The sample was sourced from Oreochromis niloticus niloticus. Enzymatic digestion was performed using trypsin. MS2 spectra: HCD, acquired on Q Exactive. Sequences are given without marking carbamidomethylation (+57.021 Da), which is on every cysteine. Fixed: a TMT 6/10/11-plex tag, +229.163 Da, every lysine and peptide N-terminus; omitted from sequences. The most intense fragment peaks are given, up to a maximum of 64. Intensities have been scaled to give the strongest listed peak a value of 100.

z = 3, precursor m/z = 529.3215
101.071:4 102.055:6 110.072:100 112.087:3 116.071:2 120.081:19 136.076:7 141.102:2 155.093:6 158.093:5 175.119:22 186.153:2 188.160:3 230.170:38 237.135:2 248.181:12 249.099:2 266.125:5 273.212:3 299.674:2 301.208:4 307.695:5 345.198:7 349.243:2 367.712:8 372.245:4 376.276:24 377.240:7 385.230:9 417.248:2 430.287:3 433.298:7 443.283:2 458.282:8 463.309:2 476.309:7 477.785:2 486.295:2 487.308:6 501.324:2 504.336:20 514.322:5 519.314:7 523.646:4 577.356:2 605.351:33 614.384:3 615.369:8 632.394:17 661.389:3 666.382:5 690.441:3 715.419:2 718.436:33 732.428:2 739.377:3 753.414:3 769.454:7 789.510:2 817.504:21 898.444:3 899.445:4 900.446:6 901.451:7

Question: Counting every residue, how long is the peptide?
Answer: The peptide is 9 residues long.

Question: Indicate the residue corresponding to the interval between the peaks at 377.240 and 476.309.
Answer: The gap is 99.069, which matches valine (V), residue mass 99.068.

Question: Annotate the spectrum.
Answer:
376.276: y1 +K
504.336: y2 +Q
632.394: y3 +Q
769.454: y4 +H
385.230: y4++
377.240: b1 +F
476.309: b2 +V
605.351: b3 +E
718.436: b4 +L
817.504: b5 +V
477.785: b6++ +H
487.308: y2-NH3
614.384: y3-H2O
615.369: y3-NH3
349.243: a1
577.356: a3
690.441: a4
789.510: a5
523.646: precursor-NH3+++
237.135: int(VH)
266.125: int(HQ)
101.071: immonium Q
102.055: immonium E
110.072: immonium H
120.081: immonium F
230.170: whole tag

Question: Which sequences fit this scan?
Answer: FVELVHQQK (almost certain, 99%)

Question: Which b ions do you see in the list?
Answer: b1, b2, b3, b4, b5 and b6.

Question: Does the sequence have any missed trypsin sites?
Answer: Missed sites: 0.